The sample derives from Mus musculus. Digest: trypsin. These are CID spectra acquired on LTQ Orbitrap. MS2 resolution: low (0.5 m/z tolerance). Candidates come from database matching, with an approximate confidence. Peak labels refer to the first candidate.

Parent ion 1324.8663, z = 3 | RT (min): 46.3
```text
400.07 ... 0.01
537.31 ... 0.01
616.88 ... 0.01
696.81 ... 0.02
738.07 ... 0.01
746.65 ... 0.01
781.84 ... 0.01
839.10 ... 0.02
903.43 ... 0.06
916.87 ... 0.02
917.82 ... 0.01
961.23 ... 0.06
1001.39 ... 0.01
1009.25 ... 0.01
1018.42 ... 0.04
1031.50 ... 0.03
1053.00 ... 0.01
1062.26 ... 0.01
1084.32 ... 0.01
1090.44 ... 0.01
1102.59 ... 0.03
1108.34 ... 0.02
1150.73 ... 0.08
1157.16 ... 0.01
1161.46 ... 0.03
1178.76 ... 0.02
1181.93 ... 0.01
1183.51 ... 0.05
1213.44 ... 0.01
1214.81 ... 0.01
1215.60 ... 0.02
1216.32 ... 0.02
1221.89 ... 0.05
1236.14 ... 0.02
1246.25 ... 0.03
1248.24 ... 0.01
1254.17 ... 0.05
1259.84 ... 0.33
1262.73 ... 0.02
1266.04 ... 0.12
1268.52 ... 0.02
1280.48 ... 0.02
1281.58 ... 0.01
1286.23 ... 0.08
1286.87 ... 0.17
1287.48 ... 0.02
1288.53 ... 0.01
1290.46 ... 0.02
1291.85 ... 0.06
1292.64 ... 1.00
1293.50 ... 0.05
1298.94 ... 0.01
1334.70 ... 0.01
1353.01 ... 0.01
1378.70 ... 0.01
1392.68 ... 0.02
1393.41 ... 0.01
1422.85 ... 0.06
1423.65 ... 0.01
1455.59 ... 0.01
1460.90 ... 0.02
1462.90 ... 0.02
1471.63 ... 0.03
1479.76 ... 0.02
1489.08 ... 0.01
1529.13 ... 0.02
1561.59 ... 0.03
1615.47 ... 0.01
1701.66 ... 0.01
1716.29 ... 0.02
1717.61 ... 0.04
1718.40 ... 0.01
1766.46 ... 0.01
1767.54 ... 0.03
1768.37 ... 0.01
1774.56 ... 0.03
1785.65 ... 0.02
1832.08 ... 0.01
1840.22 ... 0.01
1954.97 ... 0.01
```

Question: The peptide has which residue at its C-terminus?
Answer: K (lysine).

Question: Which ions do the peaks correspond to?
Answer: y9 at 1161.46 | y15^2 at 903.43 | y21^2 at 1266.04 | y24^2 at 1471.63 | y25^2 at 1529.13 | y31^3 at 1254.17 | y32^3 at 1291.85 | b9 at 1031.50 | y10-NH3 at 1215.60 | y22-H3PO4^2 at 1246.25 | y24-H3PO4^2 at 1422.85 | y26-H3PO4^2 at 1561.59 | y29-H3PO4^2 at 1717.61 | y30-H3PO4^2 at 1774.56 | y22-H2O^2 or y32-H2O^3 at 1286.23 | b11-H3PO4 or y22-NH3^2 at 1286.87 | precursor-H3PO4^3 at 1292.64

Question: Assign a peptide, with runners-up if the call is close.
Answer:
1. VLDIPSKYDWS(+79.97)GAEES(+79.97)DDENAVC(+57.02)AAQNC(+57.02)QRPC(+57.02)K (0.98)